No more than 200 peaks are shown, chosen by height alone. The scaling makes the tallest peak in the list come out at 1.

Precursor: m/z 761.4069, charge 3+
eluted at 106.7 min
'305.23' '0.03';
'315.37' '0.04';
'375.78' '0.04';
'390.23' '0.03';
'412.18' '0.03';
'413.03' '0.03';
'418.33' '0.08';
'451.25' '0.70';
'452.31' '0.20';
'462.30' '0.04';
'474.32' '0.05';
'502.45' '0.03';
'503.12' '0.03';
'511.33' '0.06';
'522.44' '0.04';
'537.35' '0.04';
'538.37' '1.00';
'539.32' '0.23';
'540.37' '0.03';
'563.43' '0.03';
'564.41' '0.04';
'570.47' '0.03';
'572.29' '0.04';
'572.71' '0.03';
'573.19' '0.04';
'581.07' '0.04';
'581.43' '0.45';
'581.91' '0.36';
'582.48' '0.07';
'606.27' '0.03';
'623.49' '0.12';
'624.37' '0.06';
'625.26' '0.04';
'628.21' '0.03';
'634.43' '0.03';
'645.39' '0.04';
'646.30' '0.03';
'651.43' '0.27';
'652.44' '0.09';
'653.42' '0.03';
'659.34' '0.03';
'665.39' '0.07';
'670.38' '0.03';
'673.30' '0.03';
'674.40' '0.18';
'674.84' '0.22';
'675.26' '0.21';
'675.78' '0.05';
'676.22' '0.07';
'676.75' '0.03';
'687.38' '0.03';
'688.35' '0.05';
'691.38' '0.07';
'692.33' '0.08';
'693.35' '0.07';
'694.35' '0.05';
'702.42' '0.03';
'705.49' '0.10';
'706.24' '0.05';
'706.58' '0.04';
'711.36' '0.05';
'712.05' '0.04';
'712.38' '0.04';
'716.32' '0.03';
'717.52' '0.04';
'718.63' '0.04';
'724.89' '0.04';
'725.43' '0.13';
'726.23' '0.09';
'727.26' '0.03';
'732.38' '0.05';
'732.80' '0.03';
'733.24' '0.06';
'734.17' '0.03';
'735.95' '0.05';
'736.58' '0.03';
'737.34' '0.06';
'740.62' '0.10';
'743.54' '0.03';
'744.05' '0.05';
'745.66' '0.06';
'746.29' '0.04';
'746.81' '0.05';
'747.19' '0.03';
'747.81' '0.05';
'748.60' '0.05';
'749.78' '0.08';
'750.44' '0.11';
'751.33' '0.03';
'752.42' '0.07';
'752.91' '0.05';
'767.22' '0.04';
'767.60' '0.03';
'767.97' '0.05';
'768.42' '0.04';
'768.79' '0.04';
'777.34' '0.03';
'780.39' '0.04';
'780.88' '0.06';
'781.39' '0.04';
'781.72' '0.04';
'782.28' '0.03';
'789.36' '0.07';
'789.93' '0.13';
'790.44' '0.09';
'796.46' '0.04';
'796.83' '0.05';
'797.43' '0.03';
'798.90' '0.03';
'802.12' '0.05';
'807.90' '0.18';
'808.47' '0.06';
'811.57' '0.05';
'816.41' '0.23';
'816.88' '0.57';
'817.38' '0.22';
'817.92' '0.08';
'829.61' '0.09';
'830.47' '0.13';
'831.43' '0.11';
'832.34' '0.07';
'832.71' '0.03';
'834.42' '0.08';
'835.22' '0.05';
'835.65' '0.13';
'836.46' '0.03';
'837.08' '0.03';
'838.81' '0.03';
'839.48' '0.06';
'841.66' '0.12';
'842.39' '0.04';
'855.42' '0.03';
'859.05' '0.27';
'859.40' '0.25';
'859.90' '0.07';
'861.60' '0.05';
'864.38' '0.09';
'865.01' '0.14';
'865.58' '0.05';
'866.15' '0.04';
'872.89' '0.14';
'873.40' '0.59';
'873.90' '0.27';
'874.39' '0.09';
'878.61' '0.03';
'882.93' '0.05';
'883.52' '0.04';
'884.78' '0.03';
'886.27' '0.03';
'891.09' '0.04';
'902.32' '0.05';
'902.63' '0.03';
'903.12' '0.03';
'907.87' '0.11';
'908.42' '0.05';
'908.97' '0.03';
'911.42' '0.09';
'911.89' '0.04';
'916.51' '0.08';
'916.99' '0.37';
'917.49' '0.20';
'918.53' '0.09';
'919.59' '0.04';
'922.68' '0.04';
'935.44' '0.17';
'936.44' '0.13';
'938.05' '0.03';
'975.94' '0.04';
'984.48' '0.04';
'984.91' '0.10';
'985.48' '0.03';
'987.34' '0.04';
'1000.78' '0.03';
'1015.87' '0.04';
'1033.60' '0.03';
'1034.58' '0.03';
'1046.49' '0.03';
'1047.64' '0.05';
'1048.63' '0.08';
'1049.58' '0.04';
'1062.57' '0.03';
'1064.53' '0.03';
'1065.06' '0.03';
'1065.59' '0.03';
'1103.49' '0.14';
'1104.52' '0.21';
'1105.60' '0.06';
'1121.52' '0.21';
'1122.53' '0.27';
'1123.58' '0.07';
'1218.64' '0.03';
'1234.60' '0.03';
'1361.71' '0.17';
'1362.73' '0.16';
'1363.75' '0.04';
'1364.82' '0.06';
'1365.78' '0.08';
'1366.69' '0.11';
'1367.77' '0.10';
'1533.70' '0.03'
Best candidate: NSLFGSVETWPWQVLSK[+304.2071] - 99%
Elemental formula: C101[13C]7H161N23[15N]2O29; Precursor error: -3.5 ppm; Explained intensity: 35%; Cleavages seen: 13 of 16; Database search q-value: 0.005; Protein match: Heme-binding protein 1 (HEBP1, Q9NRV9); Residues: 7-23; Species: Homo sapiens; Neutral mass: 2281.199 Da
Ion assignments:
mz,ion
451.25,y1
538.37,y2
651.43,y3
750.44,y4
878.61,y5
581.43,y7^2
674.84,y8^2
789.93,y10^2
911.42,y13^2
984.91,y14^2
462.30,b4
606.27,b6
705.49,b7
834.42,b8
935.44,b9
1121.52,b10
1218.64,b11
816.88,b14^2
873.40,b15^2
1103.49,b10-H2O
1104.52,b10-NH3
452.31,y1 M+1
539.32,y2 M+1
652.44,y3 M+1
751.33,y4 M+1
835.22,b8 M+1
936.44,b9 M+1
1105.60,b10-NH3 M+1

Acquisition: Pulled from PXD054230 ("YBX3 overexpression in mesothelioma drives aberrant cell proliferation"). The origin of the sample is Homo sapiens. Experimental condition: material: cultured cells; mixed conditions: mesothelioma patient-derived cell lines 7T, 8T, 13T and healthy primary control cells. Protease for the digest: trypsin. Setup: Orbitrap Fusion Lumos, CID. Fragment masses are of low resolution, good to about 0.5 m/z.